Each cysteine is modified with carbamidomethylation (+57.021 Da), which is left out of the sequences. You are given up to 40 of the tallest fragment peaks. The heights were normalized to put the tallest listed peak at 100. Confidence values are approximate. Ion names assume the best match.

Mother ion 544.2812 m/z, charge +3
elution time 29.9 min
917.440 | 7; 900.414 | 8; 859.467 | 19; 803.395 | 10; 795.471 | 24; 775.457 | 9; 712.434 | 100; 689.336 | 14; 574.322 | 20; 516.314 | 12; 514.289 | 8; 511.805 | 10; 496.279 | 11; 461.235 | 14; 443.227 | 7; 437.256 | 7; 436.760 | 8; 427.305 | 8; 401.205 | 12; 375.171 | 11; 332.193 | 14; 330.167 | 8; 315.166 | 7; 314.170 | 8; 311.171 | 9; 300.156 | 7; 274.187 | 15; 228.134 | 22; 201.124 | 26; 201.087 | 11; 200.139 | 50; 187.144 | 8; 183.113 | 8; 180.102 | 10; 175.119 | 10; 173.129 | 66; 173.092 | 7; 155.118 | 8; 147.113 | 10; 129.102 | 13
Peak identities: y1 +K 147.113, y3 +NA 332.193, y4 +E 461.235, y5 +L 574.322, y7 +ND 803.395, y8 +N 917.440, b2 +TV 201.124, b3 +E 330.167, b4 +A 401.205, b5 +L 514.289, y1-H2O 129.102, y2-H2O 200.139, y3-NH3 315.166, y4-H2O 443.227, y8-NH3 900.414, b2-H2O 183.113, b5-H2O 496.279, a2 173.129, int. VEA 300.156, int. EAL 314.170
Call: TVEALVTNNDLENAK
Confidence: confident, 99%
Calculated mass: 1629.8210 Da
Precursor error: +0.5 ppm
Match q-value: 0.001
Observed mass: 1629.822 Da

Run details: For digestion, trypsin was used. Recorded with HCD fragmentation (instrument: Q Exactive HF).